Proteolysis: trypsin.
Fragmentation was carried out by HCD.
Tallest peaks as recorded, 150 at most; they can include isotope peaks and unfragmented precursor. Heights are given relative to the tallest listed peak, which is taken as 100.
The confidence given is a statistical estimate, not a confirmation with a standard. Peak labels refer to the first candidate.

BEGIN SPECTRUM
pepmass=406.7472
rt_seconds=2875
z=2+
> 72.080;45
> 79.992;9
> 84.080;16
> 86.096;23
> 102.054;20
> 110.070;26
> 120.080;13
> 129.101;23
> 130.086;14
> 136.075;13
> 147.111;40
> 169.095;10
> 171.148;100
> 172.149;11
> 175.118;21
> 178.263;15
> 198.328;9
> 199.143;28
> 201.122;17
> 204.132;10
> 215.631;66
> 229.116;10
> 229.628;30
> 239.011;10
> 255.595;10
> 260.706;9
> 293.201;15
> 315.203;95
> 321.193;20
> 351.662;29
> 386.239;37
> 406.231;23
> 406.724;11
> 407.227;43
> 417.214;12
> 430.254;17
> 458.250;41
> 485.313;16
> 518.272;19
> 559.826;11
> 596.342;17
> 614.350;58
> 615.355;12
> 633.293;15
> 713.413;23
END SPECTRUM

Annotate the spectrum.
72.080 (Imm-V), 84.080 (Imm-K-17), 102.054 (Imm-E), 129.101 (y1-18), 130.086 (y1-17), 147.111 (y1), 169.095 (internal-AP), 171.148 (a2), 172.149 (a2 M+1), 199.143 (b2), 201.122 (y2-17), 229.116 (internal-VE), 315.203 (y3), 386.239 (y4), 485.313 (y5), 596.342 (y6-18), 614.350 (y6), 615.355 (y6 M+1), 713.413 (y7)

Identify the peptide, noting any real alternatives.
VVEVAPAK, probability 0.99